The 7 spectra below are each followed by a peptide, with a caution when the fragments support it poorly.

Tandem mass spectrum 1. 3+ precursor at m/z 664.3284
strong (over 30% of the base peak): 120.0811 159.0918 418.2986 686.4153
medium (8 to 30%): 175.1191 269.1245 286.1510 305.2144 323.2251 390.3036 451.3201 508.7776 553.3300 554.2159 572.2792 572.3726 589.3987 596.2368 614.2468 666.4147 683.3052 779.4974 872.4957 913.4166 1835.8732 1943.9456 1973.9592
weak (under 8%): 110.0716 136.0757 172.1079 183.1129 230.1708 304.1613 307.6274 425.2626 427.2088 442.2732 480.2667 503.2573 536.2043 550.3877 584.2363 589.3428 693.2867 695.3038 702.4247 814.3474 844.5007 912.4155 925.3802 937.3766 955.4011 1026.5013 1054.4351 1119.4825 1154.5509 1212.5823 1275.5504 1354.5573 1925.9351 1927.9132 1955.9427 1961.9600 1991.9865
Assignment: no reliable match

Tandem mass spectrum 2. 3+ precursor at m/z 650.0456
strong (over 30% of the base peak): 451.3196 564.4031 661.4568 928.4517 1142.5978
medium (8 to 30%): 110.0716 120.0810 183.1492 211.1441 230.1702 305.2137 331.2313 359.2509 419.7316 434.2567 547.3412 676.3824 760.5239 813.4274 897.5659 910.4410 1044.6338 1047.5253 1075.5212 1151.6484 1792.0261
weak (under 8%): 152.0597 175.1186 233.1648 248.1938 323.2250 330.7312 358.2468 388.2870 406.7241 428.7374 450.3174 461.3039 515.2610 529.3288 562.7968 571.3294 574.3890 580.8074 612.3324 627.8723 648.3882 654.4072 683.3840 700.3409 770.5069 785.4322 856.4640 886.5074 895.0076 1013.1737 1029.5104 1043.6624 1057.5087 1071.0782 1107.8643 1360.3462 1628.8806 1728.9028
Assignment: [+304.2071]-EIELDFIVPLK[+304.2071] plus an aluminium ion in place of three protons (+23.958 Da), site not determined
Conf.: high, 90%
Taxon: Python bivittatus
Peak identities: 451.3196 is y1; 564.4031 is y2; 661.4568 is y3; 331.2313 is y3(2+); 760.5239 is y4; 434.2567 is b1; 547.3412 is b2; 700.3409 is b3; 813.4274 is b4; 928.4517 is b5; 1075.5212 is b6; 529.3288 is b2-18; 910.4410 is b5-18; 1057.5087 is b6-18; 785.4322 is a4; 1047.5253 is a6; 183.1492 is internal-PL-28; 211.1441 is internal-PL; 120.0810 is Imm-F; 305.2137 is whole tag

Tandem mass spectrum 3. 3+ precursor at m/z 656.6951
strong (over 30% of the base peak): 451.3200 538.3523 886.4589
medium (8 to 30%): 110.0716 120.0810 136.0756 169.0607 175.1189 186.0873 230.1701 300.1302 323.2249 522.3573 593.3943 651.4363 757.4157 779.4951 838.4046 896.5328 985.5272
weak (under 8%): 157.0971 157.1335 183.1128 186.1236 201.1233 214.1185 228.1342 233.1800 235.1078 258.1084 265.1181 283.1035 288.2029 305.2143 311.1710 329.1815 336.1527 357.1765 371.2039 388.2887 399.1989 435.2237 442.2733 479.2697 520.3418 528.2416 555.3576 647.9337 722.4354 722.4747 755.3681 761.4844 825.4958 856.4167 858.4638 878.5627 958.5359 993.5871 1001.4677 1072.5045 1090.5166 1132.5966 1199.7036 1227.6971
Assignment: GQNVEQVTYAVGALSK[+304.2071]
Conf.: very high, 99%
Monoisotopic mass: 1967.0648 Da | Taxon: Python bivittatus
Peak identities: 451.3200 is y1; 538.3523 is y2; 651.4363 is y3; 722.4747 is y4; 779.4951 is y5; 878.5627 is y6; 186.0873 is b2; 300.1302 is b3; 399.1989 is b4; 528.2416 is b5; 755.3681 is b7; 856.4167 is b8; 1090.5166 is b10; 520.3418 is y2-18; 761.4844 is y5-18; 169.0607 is b2-17; 283.1035 is b3-17; 838.4046 is b8-18; 1001.4677 is b9-18; 1072.5045 is b10-18; 371.2039 is a4; 157.0971 is internal-VG; 183.1128 is internal-VT-18; 186.1236 is internal-NV-28; 201.1233 is internal-VT; 214.1185 is internal-NV; 228.1342 is internal-QV; 235.1078 is internal-YA; 258.1084 is internal-EQ; 265.1181 is internal-TY; 311.1710 is internal-QVT-18; 329.1815 is internal-QVT; 336.1527 is internal-TYA; 357.1765 is internal-VEQ; 435.2237 is internal-VTYA; 136.0756 is Imm-Y; 305.2143 is whole tag

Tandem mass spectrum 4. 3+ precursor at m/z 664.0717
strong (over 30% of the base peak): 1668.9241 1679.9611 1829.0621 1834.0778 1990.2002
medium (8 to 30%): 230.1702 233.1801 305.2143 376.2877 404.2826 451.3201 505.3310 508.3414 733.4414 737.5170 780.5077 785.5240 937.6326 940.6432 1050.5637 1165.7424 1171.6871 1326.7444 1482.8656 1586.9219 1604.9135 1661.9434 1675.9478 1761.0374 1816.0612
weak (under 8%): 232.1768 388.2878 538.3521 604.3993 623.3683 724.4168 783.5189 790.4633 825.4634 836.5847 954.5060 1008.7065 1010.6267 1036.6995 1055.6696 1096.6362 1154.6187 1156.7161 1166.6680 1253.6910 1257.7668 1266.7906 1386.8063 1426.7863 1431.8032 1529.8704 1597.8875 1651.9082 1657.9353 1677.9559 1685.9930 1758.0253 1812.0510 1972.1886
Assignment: [+304.2071]-K[+304.2071]VTVETTDGK[+304.2071]
Conf.: high, 90%
Monoisotopic mass: 1989.1928 Da | Taxon: Python bivittatus
Peak identities: 451.3201 is y1; 508.3414 is y2; 623.3683 is y3; 724.4168 is y4; 825.4634 is y5; 954.5060 is y6; 1154.6187 is y8; 1253.6910 is y9; 737.5170 is b1; 836.5847 is b2; 937.6326 is b3; 1036.6995 is b4; 1165.7424 is b5; 1266.7906 is b6; 1482.8656 is b8; 1008.7065 is a4; 1990.2002 is precursor; 305.2143 is whole tag

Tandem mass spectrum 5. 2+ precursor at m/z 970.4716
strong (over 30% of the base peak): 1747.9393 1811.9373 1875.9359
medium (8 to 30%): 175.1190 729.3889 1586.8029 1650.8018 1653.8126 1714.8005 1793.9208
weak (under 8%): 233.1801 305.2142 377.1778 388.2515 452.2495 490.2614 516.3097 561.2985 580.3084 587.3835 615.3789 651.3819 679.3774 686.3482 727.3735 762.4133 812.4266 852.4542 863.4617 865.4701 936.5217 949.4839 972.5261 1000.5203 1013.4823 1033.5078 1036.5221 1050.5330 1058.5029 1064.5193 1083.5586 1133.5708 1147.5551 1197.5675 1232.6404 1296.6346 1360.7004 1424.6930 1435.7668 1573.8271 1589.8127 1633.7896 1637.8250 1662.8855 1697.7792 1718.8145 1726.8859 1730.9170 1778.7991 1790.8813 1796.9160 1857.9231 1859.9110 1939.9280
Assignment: [+304.2071]-M[+31.9898]QVMTHM[+15.9949]PAAISDR
Conf.: very low, 25%
Lower-ranked matches: [+304.2071]-MQVM[+31.9898]THM[+15.9949]PAAISDR (very low, 10%)
Peak identities, taking the likeliest candidate: 175.1190 is y1; 377.1778 is y3; 490.2614 is y4; 561.2985 is y5; 729.3889 is y7; 1013.4823 is y9; 1064.5193 is b6; 1650.8018 is b12; 812.4266 is y8-64; 949.4839 is y9-64; 1050.5330 is y10-64; 1147.5551 is b7-64; 1586.8029 is b12-64; 1036.5221 is a6; 1939.9280 is precursor; 305.2142 is whole tag

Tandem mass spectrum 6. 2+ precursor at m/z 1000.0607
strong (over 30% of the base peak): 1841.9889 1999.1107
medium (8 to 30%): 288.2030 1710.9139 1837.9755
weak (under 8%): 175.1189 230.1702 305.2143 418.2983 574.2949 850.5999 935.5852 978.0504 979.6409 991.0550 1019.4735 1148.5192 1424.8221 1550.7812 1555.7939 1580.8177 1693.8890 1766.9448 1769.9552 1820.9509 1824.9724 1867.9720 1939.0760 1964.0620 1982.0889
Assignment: [+304.2071]-IK[+304.2071]ESQTENGDLR as its M+1 isotope
Conf.: very high, 99%
Monoisotopic mass: 1997.1039 Da | Taxon: Python bivittatus
Peak identities: 175.1189 is y1; 288.2030 is y2; 574.2949 is y5; 1019.4735 is y9; 1148.5192 is y10; 1580.8177 is y11; 418.2983 is b1; 850.5999 is b2; 979.6409 is b3; 1424.8221 is b7; 1710.9139 is b10; 1693.8890 is b10-17; 305.2143 is whole tag

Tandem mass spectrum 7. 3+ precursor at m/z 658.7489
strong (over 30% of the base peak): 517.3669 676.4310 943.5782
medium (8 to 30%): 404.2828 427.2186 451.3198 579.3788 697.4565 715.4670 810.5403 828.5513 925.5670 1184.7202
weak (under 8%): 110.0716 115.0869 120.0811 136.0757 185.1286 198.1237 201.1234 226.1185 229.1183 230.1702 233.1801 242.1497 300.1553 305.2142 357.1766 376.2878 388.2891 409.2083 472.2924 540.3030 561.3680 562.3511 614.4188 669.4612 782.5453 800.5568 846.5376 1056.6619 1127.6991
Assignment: [+304.2071]-VLPTIDLAGIPQK[+304.2071] as its M+1 isotope
Conf.: very high, 99%
Monoisotopic mass: 1972.2218 Da | Taxon: Python bivittatus
Peak identities: 451.3198 is y1; 579.3788 is y2; 676.4310 is y3; 846.5376 is y5; 404.2828 is b1; 517.3669 is b2; 614.4188 is b3; 715.4670 is b4; 828.5513 is b5; 943.5782 is b6; 1056.6619 is b7; 1127.6991 is b8; 1184.7202 is b9; 561.3680 is y2-18; 562.3511 is y2-17; 697.4565 is b4-18; 810.5403 is b5-18; 925.5670 is b6-18; 376.2878 is a1; 800.5568 is a5; 185.1286 is internal-LA; 198.1237 is internal-PQ-28; 201.1234 is internal-ID-28; 226.1185 is internal-PQ; 229.1183 is internal-ID; 242.1497 is internal-LAG; 300.1553 is internal-DLA; 357.1766 is internal-DLAG; 427.2186 is internal-PTID; 540.3030 is internal-PTIDL; 305.2142 is whole tag

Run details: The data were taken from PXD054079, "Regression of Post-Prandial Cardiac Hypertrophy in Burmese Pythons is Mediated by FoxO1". The sample originates from Python bivittatus. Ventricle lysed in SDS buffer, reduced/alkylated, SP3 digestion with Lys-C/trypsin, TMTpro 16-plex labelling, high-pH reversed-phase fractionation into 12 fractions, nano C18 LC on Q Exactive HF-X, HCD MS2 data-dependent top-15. Protein cleavage by trypsin. Mass spectrometer: Q Exactive HF-X. Note that fragments of known charge are reported as if singly charged.